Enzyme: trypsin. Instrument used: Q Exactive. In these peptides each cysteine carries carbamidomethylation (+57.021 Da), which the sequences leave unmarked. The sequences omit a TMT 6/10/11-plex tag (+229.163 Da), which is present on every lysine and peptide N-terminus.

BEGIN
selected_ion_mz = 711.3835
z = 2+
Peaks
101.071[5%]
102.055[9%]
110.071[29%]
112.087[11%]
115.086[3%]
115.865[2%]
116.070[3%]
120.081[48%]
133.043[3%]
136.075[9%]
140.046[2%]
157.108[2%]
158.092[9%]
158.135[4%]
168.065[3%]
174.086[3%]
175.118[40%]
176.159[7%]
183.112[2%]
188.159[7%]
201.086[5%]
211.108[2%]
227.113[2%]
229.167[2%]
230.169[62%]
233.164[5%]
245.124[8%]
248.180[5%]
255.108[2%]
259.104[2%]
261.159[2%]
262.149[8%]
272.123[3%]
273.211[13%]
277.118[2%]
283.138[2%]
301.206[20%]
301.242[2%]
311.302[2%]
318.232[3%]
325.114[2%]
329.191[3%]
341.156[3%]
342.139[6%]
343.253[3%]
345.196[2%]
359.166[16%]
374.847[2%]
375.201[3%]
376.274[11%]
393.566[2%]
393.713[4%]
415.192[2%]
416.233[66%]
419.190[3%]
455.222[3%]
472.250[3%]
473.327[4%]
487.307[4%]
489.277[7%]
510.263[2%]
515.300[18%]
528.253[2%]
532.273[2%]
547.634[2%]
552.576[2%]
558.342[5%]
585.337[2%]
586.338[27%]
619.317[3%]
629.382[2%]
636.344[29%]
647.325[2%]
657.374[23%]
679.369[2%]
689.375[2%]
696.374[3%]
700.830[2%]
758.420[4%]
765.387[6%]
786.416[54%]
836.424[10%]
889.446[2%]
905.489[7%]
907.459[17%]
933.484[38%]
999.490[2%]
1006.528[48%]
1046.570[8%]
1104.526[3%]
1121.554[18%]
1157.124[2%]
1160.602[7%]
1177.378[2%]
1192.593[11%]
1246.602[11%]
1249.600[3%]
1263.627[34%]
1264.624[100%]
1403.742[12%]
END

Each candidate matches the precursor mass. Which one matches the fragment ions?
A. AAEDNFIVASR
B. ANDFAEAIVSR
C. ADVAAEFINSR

Best fit: C

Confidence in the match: 99%
Explained peaks: Imm-E (102.06); Imm-R-NH3 (112.09); Imm-F (120.08); y1-H2O (157.11); y1-NH3 (158.09); y1 (175.12); int AE (201.09); intact tag (230.17); int FI-CO (233.16); y2-NH3 (245.12); int EF-H2O (259.10); int FI (261.16); y2 (262.15); int AAE (272.12); a1 (273.21); int EF (277.12); b1 (301.21); y3-NH3 (359.17); int FIN (375.20); b2 (416.23); int AAEF (419.19); y4-NH3 (472.25); a3 (487.31); y4 (489.28); b3 (515.30); a4 (558.34); b4 (586.34); y5-NH3 (619.32); a5 (629.38); y5 (636.34); b5 (657.37); a6 (758.42); y6 (765.39); b6 (786.42); y7 (836.42); y8-H2O (889.45); a7 (905.49); y8 (907.46); b7 (933.48); y9 (1006.53); b8 (1046.57); y10-NH3 (1104.53); y10 (1121.55); b9 (1160.60)